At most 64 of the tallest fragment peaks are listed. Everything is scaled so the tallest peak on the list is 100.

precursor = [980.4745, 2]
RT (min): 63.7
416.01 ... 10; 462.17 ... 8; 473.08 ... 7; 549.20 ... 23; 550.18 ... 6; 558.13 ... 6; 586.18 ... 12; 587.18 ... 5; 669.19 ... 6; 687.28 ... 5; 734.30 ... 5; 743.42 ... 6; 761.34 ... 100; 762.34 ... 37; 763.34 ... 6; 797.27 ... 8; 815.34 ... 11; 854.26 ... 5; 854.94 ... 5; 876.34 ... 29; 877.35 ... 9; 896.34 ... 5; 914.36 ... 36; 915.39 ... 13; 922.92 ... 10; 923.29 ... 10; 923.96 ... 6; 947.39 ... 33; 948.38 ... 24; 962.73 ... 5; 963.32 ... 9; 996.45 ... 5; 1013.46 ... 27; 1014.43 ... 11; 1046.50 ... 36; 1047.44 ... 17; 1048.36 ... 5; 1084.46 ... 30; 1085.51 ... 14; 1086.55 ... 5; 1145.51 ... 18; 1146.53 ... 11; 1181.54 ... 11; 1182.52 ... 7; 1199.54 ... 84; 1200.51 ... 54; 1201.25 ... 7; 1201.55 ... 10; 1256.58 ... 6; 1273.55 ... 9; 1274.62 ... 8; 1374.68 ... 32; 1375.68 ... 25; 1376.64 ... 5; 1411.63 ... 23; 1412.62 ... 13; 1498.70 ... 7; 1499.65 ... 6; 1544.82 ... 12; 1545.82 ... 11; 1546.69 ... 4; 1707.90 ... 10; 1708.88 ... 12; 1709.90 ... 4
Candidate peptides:
1. DHYGITQVVADPDSPAFK [0.99]
PTMs: none
Chemical formula: C88H130N22O29
Error: -1.5 ppm
Intensity explained: 90%
Bonds covered: 13 of 17
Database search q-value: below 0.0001
Order not shown by the fragments: P12-D13, P15-K18
Peak annotations: 416.01 -> b_3, 462.17 -> y_4, 473.08 -> b_4, 549.20 -> y_5, 550.18 -> y_5 13C, 558.13 -> a_5, 586.18 -> b_5, 587.18 -> b_5 13C, 669.19 -> b_6-H2O, 687.28 -> b_6, 743.42 -> y_7-H2O, 761.34 -> y_7, 762.34 -> y_7 13C, 797.27 -> b_7-H2O, 815.34 -> b_7, 876.34 -> y_8, 877.35 -> y_8 13C, 896.34 -> b_8-H2O, 914.36 -> b_8, 915.39 -> b_8 13C, 922.92 -> y_17 2+, 947.39 -> y_9, 948.38 -> y_9 13C, 996.45 -> b_9-NH3, 1013.46 -> b_9, 1014.43 -> b_9 13C, 1046.50 -> y_10, 1047.44 -> y_10 13C, 1084.46 -> b_10, 1085.51 -> b_10 13C, 1145.51 -> y_11, 1146.53 -> y_11 13C, 1181.54 -> b_11-H2O, 1199.54 -> b_11, 1200.51 -> b_11 13C, 1256.58 -> y_12-NH3, 1273.55 -> y_12, 1274.62 -> y_12 13C, 1374.68 -> y_13, 1375.68 -> y_13 13C, 1411.63 -> b_13, 1412.62 -> b_13 13C, 1498.70 -> b_14, 1499.65 -> b_14 13C, 1544.82 -> y_15, 1545.82 -> y_15 13C, 1707.90 -> y_16, 1708.88 -> y_16 13C

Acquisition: Sample species: Rhizobium cf. leguminosarum. The sample: material: whole cell lysate; treatment: sulfoquinovose. Enzymatic digestion was performed using trypsin. Acquisition: CID on LTQ Orbitrap Elite. Fragment tolerance: 0.5 m/z.